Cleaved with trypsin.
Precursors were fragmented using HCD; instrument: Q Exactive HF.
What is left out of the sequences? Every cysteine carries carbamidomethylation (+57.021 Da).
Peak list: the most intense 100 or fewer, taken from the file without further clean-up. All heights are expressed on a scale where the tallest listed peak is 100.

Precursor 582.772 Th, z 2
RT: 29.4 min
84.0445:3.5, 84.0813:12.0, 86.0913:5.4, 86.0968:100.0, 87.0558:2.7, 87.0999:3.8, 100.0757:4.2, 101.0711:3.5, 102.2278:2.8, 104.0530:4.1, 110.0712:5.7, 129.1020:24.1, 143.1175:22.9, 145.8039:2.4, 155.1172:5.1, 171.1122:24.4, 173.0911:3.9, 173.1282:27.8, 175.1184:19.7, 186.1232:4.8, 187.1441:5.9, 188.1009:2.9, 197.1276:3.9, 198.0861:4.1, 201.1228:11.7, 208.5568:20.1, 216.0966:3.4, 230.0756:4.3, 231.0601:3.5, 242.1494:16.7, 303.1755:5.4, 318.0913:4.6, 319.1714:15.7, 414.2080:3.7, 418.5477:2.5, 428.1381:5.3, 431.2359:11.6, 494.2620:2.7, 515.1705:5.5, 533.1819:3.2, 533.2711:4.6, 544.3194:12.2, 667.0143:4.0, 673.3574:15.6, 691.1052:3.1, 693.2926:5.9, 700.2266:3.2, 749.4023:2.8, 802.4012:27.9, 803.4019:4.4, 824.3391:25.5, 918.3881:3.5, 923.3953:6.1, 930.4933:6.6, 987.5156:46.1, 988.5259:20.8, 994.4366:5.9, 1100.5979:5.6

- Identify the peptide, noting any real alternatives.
  VAAVMCVDSGR
Est. probability: 99%
Also possible: none

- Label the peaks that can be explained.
  824.3391 [y7], 171.1122 [b2], 143.1175 [a2], 175.1184 [y1], 242.1494 [b3], 319.1714 [y3], 923.3953 [y8], 994.4366 [y9], 693.2926 [y6], 533.2711 [y5], 104.0530 [immonium M]
Likely also present: LSDDNTIGKEEIQQR (3+), giving 201.1228 [b2], 303.1755 [y2], 431.2359 [y3], 544.3194 [y4], 673.3574 [y5], 802.4012 [y6], 930.4933 [y7], 987.5156 [y8], 1100.5979 [y9]